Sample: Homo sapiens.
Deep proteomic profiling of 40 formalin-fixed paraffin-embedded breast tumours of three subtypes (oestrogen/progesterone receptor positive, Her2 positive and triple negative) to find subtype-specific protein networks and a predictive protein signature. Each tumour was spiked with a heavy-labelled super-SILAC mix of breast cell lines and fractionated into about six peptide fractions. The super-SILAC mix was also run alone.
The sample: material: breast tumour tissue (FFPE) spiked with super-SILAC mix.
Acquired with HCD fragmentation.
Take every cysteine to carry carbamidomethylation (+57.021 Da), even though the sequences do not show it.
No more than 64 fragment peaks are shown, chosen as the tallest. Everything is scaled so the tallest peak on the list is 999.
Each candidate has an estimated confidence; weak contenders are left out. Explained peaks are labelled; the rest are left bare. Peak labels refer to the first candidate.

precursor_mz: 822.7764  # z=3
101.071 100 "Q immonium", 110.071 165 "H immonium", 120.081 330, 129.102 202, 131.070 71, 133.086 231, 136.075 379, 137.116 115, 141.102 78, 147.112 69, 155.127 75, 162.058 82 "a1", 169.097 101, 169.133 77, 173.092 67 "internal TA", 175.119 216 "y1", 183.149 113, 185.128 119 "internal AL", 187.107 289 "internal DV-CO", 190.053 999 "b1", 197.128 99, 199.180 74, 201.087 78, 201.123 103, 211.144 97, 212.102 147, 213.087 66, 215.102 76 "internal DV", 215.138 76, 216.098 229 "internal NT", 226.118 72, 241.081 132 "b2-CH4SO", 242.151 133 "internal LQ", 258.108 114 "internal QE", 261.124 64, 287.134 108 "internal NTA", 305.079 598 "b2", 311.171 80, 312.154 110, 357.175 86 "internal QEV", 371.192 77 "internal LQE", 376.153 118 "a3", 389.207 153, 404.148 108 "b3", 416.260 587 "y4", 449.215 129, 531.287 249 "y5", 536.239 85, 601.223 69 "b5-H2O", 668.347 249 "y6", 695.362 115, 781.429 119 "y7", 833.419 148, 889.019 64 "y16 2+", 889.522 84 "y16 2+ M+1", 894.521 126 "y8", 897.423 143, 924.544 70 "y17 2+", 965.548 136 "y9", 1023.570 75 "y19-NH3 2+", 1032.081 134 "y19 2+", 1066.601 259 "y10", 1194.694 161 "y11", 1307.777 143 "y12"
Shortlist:
1. (ac)-M(ox)DVNTALQEVLKTALIHDGLAR: 99%
Elemental formula: C106H180N30O35S
Calculated mass: 2465.2948 Da
Intensity explained: 63%
Bonds covered: 15 of 21
From protein: Small ribosomal subunit protein eS12 (RPS12, P25398)
Stretches of unproven order: N4-T5, L7-V10, G19-A21